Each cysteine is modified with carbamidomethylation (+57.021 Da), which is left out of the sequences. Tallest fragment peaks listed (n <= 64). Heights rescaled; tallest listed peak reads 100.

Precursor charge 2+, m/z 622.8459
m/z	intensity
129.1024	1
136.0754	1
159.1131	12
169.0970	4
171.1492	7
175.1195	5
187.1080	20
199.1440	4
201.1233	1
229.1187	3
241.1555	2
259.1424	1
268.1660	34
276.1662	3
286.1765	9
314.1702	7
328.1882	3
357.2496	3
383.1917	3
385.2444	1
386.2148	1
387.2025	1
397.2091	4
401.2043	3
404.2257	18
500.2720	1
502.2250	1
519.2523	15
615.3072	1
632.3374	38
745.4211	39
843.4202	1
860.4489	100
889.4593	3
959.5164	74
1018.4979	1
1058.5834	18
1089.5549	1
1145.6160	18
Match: VSVVDIIDQTR - secure
PTMs: none; Formula: C53H93N15O19; Theoretical neutral mass: 1243.6772 Da; Explained intensity: 97%; Bond coverage: 10 of 10; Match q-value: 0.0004; Precursor neutral mass: 1243.677 Da; Stretches of unproven order: none
Fragment ions:
159.1131,a2
169.0970,b2-H2O
171.1492,internal VV-CO
175.1195,y1
187.1080,b2
199.1440,internal VV
201.1233,internal DI-CO
229.1187,internal DI
259.1424,y2-NH3
268.1660,b3-H2O
276.1662,y2
286.1765,b3
314.1702,internal VVD
328.1882,internal VDI
357.2496,a4
385.2444,b4
386.2148,y3-H2O
387.2025,y3-NH3
401.2043,internal SVVD
404.2257,y3
500.2720,b5
502.2250,y4-NH3
519.2523,y4
615.3072,y5-NH3
632.3374,y5
745.4211,y6
843.4202,y7-NH3
860.4489,y7
959.5164,y8
1058.5834,y9
1145.6160,y10

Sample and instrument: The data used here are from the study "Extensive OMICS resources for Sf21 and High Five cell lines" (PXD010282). Species in the dataset: Spodoptera frugiperda and Trichoplusia ni. Sample details: strain: High Five; material: cells; extract: tryptic peptides, high pH reversed-phase prefractionated; method: MaxQuant Andromeda peak list, HCD FTMS. The digesting enzyme was trypsin. Fragment m/z values are singly charged equivalents where a charge could be assigned, and as recorded otherwise.